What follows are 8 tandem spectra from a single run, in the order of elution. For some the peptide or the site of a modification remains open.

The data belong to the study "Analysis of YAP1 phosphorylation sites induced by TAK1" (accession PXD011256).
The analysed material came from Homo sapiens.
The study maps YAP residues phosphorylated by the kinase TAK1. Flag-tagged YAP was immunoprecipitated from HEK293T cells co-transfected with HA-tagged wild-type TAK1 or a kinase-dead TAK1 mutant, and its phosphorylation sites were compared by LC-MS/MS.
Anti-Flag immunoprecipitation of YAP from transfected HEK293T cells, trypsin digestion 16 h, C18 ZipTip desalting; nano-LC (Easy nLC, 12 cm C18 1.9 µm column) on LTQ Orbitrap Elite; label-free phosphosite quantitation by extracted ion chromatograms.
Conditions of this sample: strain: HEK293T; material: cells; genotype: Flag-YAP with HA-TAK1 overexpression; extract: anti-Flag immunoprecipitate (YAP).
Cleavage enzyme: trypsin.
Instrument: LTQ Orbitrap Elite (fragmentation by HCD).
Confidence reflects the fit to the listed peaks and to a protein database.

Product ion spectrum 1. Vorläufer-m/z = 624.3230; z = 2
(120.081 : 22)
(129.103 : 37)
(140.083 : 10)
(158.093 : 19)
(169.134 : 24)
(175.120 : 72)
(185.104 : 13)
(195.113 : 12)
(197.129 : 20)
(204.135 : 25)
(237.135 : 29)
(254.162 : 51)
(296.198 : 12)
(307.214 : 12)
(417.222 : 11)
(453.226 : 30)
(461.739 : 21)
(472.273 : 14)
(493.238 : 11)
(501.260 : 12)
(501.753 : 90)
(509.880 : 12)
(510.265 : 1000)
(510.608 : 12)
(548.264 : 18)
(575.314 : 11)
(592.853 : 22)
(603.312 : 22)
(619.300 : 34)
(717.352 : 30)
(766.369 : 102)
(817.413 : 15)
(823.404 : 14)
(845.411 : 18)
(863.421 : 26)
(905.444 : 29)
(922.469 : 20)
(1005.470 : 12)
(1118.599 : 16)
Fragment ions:
* 175.120 = y(1)
* 417.222 = y(3)
* 548.264 = y(4)
* 619.300 = y(5)
* 766.369 = y(6)
* 922.469 = y(7)
* 461.739 = y(7)^2+
* 510.265 = y(8)^2+
* 158.093 = y(1)-NH3
* 905.444 = y(7)-NH3
* 453.226 = y(7)-NH3^2+
* 501.753 = y(8)-NH3^2+
* 254.162 = internal PR
* 603.312 = internal PRFAM
* 717.352 = internal PRFAMN
* 120.081 = Imm-F
Suggested sequence: LDPRFAMNQR
Confidence: 0.98
Modifications: none | Mass error: +5.9 ppm | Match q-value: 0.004 | Precursor neutral mass: 1246.631 Da

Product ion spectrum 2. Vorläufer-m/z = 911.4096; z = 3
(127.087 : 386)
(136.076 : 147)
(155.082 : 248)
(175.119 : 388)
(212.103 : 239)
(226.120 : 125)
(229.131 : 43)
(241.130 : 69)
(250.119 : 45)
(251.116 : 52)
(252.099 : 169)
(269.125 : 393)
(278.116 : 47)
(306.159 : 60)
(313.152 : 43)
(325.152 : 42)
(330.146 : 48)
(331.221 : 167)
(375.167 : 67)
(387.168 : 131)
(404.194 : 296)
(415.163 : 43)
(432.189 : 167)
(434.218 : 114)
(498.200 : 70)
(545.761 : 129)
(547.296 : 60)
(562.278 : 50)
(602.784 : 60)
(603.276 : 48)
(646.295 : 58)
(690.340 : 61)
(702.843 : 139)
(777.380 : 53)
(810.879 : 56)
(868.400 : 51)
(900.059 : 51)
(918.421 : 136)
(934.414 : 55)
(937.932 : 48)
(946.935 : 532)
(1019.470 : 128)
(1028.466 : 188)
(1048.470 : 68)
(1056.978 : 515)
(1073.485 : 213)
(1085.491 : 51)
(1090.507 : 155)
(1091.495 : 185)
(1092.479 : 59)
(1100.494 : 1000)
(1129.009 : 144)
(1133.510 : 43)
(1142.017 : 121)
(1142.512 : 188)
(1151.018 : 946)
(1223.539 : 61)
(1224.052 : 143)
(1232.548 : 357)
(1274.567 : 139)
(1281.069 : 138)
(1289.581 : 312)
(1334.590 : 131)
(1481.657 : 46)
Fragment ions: nothing assigned
Suggested sequence: no confident match
Precursor neutral mass: 2731.207 Da
Some peaks fit a peptide that may have been co-isolated: ISQSAPVKQPPPLAPQSPQGGVM[Oxidation]GGSNSNQQQQMR/4 at m/z 912.20, with y(1) 175.119, y(2) 306.159, y(3) 434.218, y(4) 562.278, y(5) 690.340, y(8) 1019.470, y(9) 1133.510, y(12) 1334.590

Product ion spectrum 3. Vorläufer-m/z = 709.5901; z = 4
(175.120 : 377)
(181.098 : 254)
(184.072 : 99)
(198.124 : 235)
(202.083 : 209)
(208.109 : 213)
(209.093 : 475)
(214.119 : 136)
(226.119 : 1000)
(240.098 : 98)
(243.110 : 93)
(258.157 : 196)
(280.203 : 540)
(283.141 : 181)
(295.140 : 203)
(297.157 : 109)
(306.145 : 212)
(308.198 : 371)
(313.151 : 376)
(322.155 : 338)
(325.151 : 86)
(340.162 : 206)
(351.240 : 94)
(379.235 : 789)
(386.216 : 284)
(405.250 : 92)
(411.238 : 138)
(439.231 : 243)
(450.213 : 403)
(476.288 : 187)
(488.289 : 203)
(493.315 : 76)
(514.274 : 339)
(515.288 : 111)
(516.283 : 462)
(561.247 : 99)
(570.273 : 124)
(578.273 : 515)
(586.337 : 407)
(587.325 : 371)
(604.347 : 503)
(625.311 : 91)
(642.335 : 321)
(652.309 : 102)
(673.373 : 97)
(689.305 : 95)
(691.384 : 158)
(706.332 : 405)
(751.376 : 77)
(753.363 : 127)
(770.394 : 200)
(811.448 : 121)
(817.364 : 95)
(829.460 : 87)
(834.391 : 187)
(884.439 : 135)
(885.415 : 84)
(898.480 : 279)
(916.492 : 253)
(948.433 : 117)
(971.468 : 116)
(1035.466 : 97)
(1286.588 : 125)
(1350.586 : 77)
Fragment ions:
* 175.120 = y(1)
* 322.155 = y(2)
* 450.213 = y(3)
* 578.273 = y(4)
* 706.332 = y(5)
* 834.391 = y(6)
* 948.433 = y(7)
* 1035.466 = y(8)
* 1350.586 = y(12)
* 226.119 = b(2)
* 604.347 = b(6)
* 829.460 = b(8)
* 916.492 = b(9)
* 258.157 = y(2)-CH4SO
* 386.216 = y(3)-CH4SO
* 514.274 = y(4)-CH4SO
* 561.247 = y(4)-NH3
* 642.335 = y(5)-CH4SO
* 689.305 = y(5)-NH3
* 770.394 = y(6)-CH4SO
* 817.364 = y(6)-NH3
* 884.439 = y(7)-CH4SO
* 971.468 = y(8)-CH4SO
* 1286.588 = y(12)-CH4SO
* 208.109 = b(2)-H2O
* 209.093 = b(2)-NH3
* 306.145 = b(3)-NH3
* 516.283 = b(5)-NH3
* 586.337 = b(6)-H2O
* 587.325 = b(6)-NH3
* 811.448 = b(8)-H2O
* 898.480 = b(9)-H2O
* 198.124 = a(2)
* 184.072 = internal SN-H2O
* 202.083 = internal SN
* 214.119 = internal GGV
* 243.110 = internal NQ
* 283.141 = internal PQG
* 295.140 = internal PQS-H2O
* 297.157 = internal APQ
* 308.198 = internal PPL
* 313.151 = internal PQS
* 340.162 = internal PQGG
* 379.235 = internal PPLA
* 405.250 = internal PPPL
* 439.231 = internal PQGGV
* 476.288 = internal PPPLA
* 570.273 = internal PQGGVM
Suggested sequence: QPPPLAPQSPQGGVMGGSNSNQQQQM[Oxidation]R
Confidence: 0.99
Modifications: oxidation on M26 | Mass error: +4.4 ppm | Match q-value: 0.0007 | Precursor neutral mass: 2834.331 Da

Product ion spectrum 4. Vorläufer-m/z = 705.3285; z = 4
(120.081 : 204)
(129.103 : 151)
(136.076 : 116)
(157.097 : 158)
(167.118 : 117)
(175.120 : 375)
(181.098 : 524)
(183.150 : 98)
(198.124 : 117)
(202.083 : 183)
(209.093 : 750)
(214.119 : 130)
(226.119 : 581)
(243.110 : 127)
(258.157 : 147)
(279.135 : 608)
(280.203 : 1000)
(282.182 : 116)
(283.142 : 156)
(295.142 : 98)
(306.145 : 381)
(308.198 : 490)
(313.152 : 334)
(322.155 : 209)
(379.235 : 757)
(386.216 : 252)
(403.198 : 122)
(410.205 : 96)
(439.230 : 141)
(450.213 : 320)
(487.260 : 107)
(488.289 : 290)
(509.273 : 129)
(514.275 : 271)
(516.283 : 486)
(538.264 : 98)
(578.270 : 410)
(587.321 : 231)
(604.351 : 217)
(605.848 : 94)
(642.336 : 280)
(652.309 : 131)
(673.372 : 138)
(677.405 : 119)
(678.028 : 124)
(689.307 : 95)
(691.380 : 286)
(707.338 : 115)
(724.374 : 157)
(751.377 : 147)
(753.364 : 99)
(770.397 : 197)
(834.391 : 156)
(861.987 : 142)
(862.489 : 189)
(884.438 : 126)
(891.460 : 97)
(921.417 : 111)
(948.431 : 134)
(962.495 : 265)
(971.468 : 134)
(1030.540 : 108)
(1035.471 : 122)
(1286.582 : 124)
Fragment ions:
* 175.120 = y(1)
* 322.155 = y(2)
* 450.213 = y(3)
* 578.270 = y(4)
* 834.391 = y(6)
* 948.431 = y(7)
* 1035.471 = y(8)
* 209.093 = b(2)
* 306.145 = b(3)
* 403.198 = b(4)
* 516.283 = b(5)
* 587.321 = b(6)
* 258.157 = y(2)-CH4SO
* 386.216 = y(3)-CH4SO
* 514.275 = y(4)-CH4SO
* 642.336 = y(5)-CH4SO
* 689.307 = y(5)-NH3
* 770.397 = y(6)-CH4SO
* 884.438 = y(7)-CH4SO
* 971.468 = y(8)-CH4SO
* 1286.582 = y(12)-CH4SO
* 181.098 = a(2)
* 488.289 = a(5)
* 202.083 = internal GGS
* 214.119 = internal GGV
* 243.110 = internal QGG
* 282.182 = internal PLA
* 283.142 = internal PQG
* 295.142 = internal PQS-H2O
* 308.198 = internal PPL
* 313.152 = internal PQS
* 379.235 = internal PPLA
* 410.205 = internal PQSP
* 439.230 = internal PQGGV
* 538.264 = internal PQSPQ
* 604.351 = internal PPLAPQ
Suggested sequence: [Gln->pyro-Glu]-QPPPLAPQSPQGGVMGGSNSNQQQQM[Oxidation]R
Confidence: 0.90
Modifications: cyclisation to pyroglutamate on the N-terminus and oxidation on M26 | Mass error: -2.6 ppm | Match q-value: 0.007 | Precursor neutral mass: 2817.285 Da

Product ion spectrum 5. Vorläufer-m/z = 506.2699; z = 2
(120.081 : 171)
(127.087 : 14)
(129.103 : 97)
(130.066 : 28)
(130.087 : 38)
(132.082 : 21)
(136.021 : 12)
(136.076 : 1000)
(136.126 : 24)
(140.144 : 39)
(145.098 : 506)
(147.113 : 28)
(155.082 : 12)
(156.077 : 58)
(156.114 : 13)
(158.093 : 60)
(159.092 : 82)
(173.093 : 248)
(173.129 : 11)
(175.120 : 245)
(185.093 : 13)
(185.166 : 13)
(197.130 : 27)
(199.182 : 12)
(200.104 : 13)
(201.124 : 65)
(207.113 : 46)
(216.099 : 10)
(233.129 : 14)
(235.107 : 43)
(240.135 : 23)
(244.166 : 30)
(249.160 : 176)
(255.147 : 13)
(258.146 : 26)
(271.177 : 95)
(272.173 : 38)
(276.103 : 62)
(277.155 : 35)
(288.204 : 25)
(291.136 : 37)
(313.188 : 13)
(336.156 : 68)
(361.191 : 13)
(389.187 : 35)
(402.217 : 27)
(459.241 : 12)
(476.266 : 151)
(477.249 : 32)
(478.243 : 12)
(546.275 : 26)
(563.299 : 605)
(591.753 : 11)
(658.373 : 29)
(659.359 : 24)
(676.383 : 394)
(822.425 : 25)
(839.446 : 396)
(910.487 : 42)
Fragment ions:
* 175.120 = y(1)
* 288.204 = y(2)
* 676.383 = y(5)
* 839.446 = y(6)
* 173.093 = b(2)
* 336.156 = b(3)
* 158.093 = y(1)-NH3
* 271.177 = y(2)-NH3
* 402.217 = y(3)-NH3
* 658.373 = y(5)-H2O
* 659.359 = y(5)-NH3
* 822.425 = y(6)-NH3
* 155.082 = b(2)-H2O
* 145.098 = a(2)
* 240.135 = internal KE-H2O
* 258.146 = internal KE
* 389.187 = internal KEM
* 136.076 = Imm-Y
Suggested sequence: ATYKEMIR
Confidence: 0.40
Precursor neutral mass: 1010.525 Da

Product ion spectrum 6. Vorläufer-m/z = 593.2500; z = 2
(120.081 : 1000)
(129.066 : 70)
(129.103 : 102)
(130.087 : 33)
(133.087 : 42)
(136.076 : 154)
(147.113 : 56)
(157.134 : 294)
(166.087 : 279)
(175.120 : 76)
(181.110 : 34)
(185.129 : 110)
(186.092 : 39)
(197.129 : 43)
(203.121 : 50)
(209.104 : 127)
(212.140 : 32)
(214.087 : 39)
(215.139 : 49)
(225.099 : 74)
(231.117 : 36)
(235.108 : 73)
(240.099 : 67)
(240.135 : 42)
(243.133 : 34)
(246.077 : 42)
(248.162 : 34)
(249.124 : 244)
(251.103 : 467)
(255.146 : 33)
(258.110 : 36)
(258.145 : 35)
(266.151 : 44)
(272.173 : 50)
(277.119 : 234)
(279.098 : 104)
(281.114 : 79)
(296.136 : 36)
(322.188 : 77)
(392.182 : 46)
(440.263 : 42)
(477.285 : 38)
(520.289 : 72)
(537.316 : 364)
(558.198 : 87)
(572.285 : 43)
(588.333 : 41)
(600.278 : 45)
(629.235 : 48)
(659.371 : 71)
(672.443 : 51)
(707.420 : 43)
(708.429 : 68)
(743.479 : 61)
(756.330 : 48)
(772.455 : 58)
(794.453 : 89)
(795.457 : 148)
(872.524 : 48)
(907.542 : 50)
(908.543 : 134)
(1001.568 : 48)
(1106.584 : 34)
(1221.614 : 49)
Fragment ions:
* 166.087 = y(1)
* 281.114 = y(2)
* 279.098 = b(2)
* 392.182 = b(3)
* 600.278 = b(5)
* 756.330 = b(7)-H2O
* 251.103 = a(2)
* 572.285 = a(5)
* 296.136 = internal AHS
* 322.188 = internal LAH
* 120.081 = Imm-F
* 136.076 = Imm-Y
Suggested sequence: DYLAHSSMDF
Confidence: 0.60
Precursor neutral mass: 1184.485 Da

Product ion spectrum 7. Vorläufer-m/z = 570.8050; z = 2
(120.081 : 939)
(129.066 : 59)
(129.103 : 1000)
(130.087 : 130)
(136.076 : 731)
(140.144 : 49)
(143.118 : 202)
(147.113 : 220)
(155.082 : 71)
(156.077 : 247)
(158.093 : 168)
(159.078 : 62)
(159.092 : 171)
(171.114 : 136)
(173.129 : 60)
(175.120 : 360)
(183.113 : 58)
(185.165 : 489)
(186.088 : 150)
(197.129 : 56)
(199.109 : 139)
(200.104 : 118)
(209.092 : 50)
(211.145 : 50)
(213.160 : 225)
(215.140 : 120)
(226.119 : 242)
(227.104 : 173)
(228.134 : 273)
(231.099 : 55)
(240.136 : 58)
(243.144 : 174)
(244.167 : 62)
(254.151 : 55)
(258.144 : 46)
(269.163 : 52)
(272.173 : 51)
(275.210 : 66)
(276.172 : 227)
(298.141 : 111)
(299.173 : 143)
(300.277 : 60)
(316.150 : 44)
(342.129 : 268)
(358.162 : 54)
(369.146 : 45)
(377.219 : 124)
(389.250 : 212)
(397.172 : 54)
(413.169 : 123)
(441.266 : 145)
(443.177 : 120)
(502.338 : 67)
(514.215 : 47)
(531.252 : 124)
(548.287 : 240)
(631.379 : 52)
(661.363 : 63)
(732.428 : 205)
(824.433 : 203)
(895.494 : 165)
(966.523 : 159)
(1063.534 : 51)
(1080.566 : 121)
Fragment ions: nothing assigned
Suggested sequence: unknown
Precursor neutral mass: 1139.595 Da
Some peaks fit a peptide that may have been co-isolated: FKTPEDAQAVINAYTEINKK/4 at m/z 570.80, with y(1) 147.113, y(2) 275.210, b(2) 276.172, b(3) 377.219, y(3) 389.250, y(4) 502.338, y(5) 631.379, y(6) 732.428, y(7) 895.494, y(8) 966.523, y(9) 1080.566

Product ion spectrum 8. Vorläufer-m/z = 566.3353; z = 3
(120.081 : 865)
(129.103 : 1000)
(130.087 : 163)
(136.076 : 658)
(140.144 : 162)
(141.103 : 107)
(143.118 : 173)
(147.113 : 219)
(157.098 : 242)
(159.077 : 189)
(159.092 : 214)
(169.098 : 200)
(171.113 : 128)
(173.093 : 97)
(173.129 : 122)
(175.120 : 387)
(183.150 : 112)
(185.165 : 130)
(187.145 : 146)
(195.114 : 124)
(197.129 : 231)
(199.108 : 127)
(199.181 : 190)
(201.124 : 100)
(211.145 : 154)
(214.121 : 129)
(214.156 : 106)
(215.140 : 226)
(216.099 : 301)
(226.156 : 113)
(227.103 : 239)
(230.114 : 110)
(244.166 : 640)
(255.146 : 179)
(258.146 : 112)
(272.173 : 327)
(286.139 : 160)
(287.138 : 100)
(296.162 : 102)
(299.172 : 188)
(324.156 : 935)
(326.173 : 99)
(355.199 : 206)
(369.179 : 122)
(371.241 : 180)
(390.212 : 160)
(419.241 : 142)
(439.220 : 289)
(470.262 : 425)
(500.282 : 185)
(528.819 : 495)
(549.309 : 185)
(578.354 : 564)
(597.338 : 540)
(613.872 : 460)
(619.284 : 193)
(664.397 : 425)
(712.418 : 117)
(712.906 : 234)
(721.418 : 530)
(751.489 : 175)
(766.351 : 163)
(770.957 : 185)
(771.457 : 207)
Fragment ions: nothing assigned
Suggested sequence: no peptide assigned
Precursor neutral mass: 1695.984 Da